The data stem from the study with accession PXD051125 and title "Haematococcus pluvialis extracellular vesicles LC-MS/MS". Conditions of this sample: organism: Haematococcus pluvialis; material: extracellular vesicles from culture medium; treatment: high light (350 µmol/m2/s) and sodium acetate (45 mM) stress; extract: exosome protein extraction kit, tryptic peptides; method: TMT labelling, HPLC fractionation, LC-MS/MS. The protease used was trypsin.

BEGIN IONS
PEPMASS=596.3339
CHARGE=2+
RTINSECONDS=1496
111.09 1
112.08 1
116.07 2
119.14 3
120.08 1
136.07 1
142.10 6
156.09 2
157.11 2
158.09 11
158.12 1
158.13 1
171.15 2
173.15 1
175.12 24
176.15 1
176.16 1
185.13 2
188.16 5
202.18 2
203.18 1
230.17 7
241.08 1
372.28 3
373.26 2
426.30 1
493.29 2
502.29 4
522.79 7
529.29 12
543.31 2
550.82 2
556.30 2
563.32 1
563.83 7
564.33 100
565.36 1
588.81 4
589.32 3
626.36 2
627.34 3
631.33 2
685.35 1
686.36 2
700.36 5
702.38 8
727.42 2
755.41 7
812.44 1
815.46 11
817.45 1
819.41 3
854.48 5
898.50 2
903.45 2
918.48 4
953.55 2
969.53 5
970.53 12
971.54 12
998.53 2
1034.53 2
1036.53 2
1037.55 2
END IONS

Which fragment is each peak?
175.12,y1 +R
373.26,y3 +VV
502.29,y4 +E
631.33,y5 +E
702.38,y6 +A
815.46,y7 +L
819.41,b5
918.48,b6 +V
157.11,y1-H2O
158.09,y1-NH3
685.35,y6-NH3
543.31,b3-H2O
755.41,b5-CH4SO
854.48,b6-CH4SO
953.55,b7-CH4SO
564.33,prec-CH4SO 2+
112.08,immonium R-NH3
230.17,whole tag

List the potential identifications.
{"(tmt)-M(ox)LAEEVVR": "firm, 99%"}

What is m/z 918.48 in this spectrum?
The identity of the m/z 918.48 peak is b6: the first 6 residues (MLAEEV), charge 1+.